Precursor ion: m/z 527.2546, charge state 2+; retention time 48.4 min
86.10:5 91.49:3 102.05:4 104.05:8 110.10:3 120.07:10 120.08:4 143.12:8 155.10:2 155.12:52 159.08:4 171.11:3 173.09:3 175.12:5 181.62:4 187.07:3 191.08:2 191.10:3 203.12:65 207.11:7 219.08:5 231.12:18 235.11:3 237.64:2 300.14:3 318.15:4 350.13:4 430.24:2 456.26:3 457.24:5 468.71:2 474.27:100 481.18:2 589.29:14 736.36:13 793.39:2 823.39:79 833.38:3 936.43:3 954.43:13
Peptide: VMSFDPTTR (confidence 99%)
Elemental formula: C45H72N12O15S
Calculated monoisotopic mass: 1052.4961 Da
Explained intensity: 76%
Cleavages seen: 6 of 8
Source protein: Protein STRICTOSIDINE SYNTHASE-LIKE 4 (SSL4, Q9SD07)
Protein positions: 198-206
Protein's organism: Arabidopsis thaliana
Observed mass: 1052.495 Da
Explained peaks: 175.12 = y1, 474.27 = y4, 237.64 = y4²⁺, 589.29 = y5, 736.36 = y6, 823.39 = y7, 954.43 = y8, 231.12 = b2, 318.15 = b3, 456.26 = y4-H2O, 457.24 = y4-NH3, 936.43 = y8-H2O, 468.71 = y8-H2O²⁺, 300.14 = b3-H2O, 203.12 = a2, 191.08 = internal MS-CO, 207.11 = internal SF-CO, 219.08 = internal MS, 235.11 = internal SF, 350.13 = internal SFD, 481.18 = internal MSFD, 104.05 = immonium M, 120.08 = immonium F

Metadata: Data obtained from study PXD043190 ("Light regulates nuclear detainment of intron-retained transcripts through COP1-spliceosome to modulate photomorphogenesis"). Sample species: Arabidopsis thaliana. Peptides were generated by digestion with trypsin. Spectra were acquired by HCD fragmentation; the instrument was Orbitrap Fusion.